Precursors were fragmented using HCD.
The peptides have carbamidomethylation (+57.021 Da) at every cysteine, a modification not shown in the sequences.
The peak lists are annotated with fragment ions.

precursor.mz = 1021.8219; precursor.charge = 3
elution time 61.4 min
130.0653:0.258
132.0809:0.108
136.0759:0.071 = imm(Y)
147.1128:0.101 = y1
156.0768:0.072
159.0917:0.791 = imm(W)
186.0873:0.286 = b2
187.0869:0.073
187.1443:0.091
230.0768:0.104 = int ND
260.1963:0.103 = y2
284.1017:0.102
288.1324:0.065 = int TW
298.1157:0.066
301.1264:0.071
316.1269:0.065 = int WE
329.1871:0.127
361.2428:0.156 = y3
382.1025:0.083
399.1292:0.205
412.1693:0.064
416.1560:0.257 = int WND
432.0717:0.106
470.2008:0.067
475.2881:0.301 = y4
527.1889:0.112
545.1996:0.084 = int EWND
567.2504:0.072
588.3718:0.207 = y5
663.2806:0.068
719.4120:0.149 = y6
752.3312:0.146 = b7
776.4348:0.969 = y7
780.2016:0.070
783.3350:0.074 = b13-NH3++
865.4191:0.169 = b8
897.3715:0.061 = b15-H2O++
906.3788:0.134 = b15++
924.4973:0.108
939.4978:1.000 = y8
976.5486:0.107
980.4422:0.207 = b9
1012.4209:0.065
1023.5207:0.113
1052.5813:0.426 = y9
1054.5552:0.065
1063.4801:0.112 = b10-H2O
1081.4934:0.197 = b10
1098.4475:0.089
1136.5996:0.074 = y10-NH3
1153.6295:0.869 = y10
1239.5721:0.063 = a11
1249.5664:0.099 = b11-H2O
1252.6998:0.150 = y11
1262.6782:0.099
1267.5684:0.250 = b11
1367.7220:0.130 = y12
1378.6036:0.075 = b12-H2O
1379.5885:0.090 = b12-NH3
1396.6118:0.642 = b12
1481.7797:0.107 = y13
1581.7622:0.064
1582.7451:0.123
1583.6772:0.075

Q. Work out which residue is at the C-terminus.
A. Lysine, i.e. K.

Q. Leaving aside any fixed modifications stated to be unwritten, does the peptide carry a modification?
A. Modifications to report: none.

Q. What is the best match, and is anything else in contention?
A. ANISNDHIDTWEWNDVTLYGMLNTLK, 99%

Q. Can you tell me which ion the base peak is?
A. At m/z 939.4978 the ion is y8, which denotes the last 8 residues (YGMLNTLK), charge 1+.

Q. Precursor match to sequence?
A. m/z calculated: 1021.8221. Resulting error: -0.2 ppm.